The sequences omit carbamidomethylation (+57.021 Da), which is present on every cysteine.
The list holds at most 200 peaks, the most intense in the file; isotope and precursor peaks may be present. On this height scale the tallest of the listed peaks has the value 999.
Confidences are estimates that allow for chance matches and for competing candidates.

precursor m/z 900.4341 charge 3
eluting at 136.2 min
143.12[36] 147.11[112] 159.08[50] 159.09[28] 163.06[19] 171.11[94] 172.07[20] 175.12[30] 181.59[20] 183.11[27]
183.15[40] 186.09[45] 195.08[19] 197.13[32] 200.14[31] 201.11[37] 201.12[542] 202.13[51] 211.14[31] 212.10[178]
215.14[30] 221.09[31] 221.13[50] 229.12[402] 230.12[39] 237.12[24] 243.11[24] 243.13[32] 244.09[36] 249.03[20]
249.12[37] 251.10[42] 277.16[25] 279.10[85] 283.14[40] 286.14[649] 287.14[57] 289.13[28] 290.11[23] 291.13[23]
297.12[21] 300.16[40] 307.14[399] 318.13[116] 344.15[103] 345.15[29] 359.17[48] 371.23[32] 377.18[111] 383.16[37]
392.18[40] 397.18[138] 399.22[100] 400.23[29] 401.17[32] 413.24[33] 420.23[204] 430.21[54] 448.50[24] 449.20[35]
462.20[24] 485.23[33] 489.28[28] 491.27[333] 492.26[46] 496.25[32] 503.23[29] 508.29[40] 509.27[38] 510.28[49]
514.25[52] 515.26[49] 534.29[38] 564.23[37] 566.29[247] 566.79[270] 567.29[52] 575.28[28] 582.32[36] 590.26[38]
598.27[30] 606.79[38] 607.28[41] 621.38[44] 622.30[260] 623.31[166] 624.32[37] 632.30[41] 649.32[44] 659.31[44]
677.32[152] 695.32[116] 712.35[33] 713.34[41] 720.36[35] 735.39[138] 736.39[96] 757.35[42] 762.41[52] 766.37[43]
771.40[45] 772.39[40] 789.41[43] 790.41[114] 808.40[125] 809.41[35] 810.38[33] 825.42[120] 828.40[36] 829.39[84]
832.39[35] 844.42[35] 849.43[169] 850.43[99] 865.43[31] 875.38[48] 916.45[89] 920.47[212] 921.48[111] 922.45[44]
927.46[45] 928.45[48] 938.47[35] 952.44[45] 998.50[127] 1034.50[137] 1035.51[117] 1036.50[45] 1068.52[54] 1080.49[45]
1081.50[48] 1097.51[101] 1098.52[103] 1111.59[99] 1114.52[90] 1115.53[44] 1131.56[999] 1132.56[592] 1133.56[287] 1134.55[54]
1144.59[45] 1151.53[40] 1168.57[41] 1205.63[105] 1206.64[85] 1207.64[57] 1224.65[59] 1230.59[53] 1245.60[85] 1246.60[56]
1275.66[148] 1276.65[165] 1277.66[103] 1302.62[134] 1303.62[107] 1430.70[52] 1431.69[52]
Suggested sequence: DLGLDYLSGYATGAGNPNANLMALCK
Certainty: 99%
Chemical formula: C116H183N31O39S2
Mass error: +2.7 ppm
Intensity explained: 65%
Bonds covered: 20 of 25
Source protein: Uncharacterized protein (Bd2726, Q6MJP4)
Taxon: Bdellovibrio bacteriovorus
Residues whose order the peaks leave open: D1-L2, L7-Y10, G13-A14
Marked peaks:
143.12  LG-CO internal
147.11  y(1)
159.08  TG internal
171.11  LG internal
172.07  GN internal
186.09  NA internal
201.12  a(2)
202.13  a(2) isotope
212.10  NP internal
221.09  GY internal
229.12  b(2)
230.12  ATG internal
243.11  AGN internal
251.10  DY-CO internal
277.16  YL internal
279.10  DY internal
283.14  PNA internal
286.14  b(3)
287.14  b(3) isotope
289.13  y(2)-H2O
290.11  y(2)-NH3
307.14  y(2)
371.23  a(4)
392.18  LDY internal
397.18  NPNA internal
399.22  b(4)
400.23  b(4) isotope
420.23  y(3)
430.21  ANLM internal
449.20  GLDY internal
491.27  y(4)
514.25  b(5)
566.29  y(10)++
566.79  y(10)++ isotope
567.29  y(10)++ 2nd isotope
622.30  y(5)
623.31  y(5) isotope
624.32  y(5) 2nd isotope
659.31  b(6)-H2O
677.32  b(6)
735.39  y(6)
736.39  y(6) isotope
766.37  y(15)++
772.39  b(7)-H2O
849.43  y(7)
850.43  y(7) isotope
920.47  y(8)
921.48  y(8) isotope
1034.50  y(9)
1035.51  y(9) isotope
1097.51  b(10)
1098.52  b(10) isotope
1131.56  y(10)
1132.56  y(10) isotope
1133.56  y(10) 2nd isotope
1245.60  y(11)
1246.60  y(11) isotope
1302.62  y(12)
1303.62  y(12) isotope
1430.70  y(14)
1431.69  y(14) isotope

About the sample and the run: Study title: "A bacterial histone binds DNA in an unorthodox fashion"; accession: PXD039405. The study tests whether the histone-fold protein Bd0055 is an abundant chromatin component in the predatory bacterium Bdellovibrio bacteriovorus. Label-free proteomics was done on whole cell extracts of attack-phase cells and on sucrose-gradient fractions (soluble top fraction versus nucleoid fraction) to measure protein abundance and nucleoid enrichment. This deposit holds whole cell extract runs and top-fraction runs, each in duplicate. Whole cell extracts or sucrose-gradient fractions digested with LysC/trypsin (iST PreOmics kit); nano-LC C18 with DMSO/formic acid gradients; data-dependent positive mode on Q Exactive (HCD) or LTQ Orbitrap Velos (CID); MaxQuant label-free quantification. Sample details: organism: Bdellovibrio bacteriovorus; material: cells; extract: whole cell extract; method: Q Exactive, HCD, 120 min gradient. Digestion was done with trypsin. Method used for fragmentation: HCD.